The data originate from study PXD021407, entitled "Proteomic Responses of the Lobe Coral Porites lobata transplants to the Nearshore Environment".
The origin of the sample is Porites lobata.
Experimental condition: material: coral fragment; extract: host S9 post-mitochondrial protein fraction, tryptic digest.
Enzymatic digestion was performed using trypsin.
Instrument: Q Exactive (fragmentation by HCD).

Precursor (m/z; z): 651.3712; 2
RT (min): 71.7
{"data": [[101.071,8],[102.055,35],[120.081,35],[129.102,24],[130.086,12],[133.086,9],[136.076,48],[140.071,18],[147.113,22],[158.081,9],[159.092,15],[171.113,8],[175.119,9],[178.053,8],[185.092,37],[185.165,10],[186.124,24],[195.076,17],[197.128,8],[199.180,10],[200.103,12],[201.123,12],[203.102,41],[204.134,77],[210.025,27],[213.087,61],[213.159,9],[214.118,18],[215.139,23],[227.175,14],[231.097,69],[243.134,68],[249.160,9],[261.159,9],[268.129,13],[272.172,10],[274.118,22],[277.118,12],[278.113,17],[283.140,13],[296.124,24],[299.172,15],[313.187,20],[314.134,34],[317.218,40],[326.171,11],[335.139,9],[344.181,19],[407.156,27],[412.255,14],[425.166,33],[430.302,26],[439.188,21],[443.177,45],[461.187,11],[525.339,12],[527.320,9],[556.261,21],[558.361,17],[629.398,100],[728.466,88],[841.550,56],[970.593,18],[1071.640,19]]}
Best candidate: ETTELVAQLLGK (confident, 99%)
Formula: C57H100N14O20 | Calculated monoisotopic mass: 1300.7238 Da | Intensity explained: 68% | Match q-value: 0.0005 | Protein: L-dopachrome isomerase (PLOB_00017640, A0ABN8NIG0) | Taxon: Porites lobata | Neutral mass: 1300.728 Da | Order not fixed by the main ion series: E1-T2
Fragment ions: {"y1": 147.11, "y2": 204.13, "y3": 317.22, "y4": 430.30, "y5": 558.36, "y6": 629.40, "y7": 728.47, "y8": 841.55, "y9": 970.59, "y10": 1071.64, "b2": 231.10, "b4": 461.19, "y1-H2O": 129.10, "y1-NH3": 130.09, "y2-H2O": 186.12, "y10-H2O++": 527.32, "b2-H2O": 213.09, "b3-H2O": 314.13, "b4-H2O": 443.18, "b5-H2O": 556.26, "a1": 102.06, "a2": 203.10, "int(VA)": 171.11, "int(LV-CO)": 185.17, "int(LL-CO)": 199.18, "int(AQ)": 200.10, "int(LV)": 213.16, "int(EL-CO)": 215.14, "int(LL)": 227.18, "int(EL)": 243.13, "int(VAQ)": 299.17, "int(AQL)": 313.19, "int(TEL-H2O)": 326.17, "int(TEL)": 344.18, "int(LVAQ)": 412.26, "Q immonium": 101.07}